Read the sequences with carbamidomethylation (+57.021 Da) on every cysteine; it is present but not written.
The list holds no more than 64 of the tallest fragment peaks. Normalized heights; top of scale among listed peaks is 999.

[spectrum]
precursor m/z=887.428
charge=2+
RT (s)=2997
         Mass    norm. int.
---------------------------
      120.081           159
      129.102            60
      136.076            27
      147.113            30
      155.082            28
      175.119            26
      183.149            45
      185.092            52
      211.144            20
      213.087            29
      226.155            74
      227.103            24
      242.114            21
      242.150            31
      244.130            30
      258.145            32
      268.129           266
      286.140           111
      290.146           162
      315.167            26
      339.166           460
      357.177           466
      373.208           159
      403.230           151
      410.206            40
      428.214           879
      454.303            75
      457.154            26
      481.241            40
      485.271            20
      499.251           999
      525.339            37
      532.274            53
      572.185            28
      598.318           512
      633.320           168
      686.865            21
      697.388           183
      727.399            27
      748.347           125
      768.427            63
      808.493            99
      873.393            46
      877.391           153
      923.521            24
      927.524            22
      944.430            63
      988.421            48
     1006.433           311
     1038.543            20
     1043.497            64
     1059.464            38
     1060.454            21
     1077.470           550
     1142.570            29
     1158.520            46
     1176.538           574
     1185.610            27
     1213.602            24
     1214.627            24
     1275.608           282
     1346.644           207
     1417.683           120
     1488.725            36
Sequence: [Acetyl]-AATAAAVVAEEDTELRD
ID confidence: very strong, 99%
Mods: acetylation on the N-terminus | Formula: C73H120N20O31 | Cleavages seen: 14 of 16 | Protein: Centrosomal protein 43 (CEP43, O95684) | Species: Homo sapiens | Observed mass: 1772.841 Da | Stretches of unproven order: A1-A2, R16-D17
Labelled peaks: b2 185.092 | AAV internal 242.150 | ATA internal 244.130 | a3 258.145 | b3-H2O 268.129 | b3 286.140 | y2 290.146 | ATAA internal 315.167 | b4-H2O 339.166 | b4 357.177 | y3 403.230 | b5-H2O 410.206 | b5 428.214 | b6-H2O 481.241 | b6 499.251 | y4 532.274 | b7 598.318 | y5 633.320 | b8 697.388 | y6 748.347 | b9 768.427 | y7 877.391 | y8-H2O 988.421 | y8 1006.433 | y9-H2O 1059.464 | y9 1077.470 | y10-H2O 1158.520 | y10 1176.538 | y11 1275.608 | y12 1346.644 | y13 1417.683 | y14 1488.725

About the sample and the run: Taxon: Homo sapiens. Fragmented by HCD.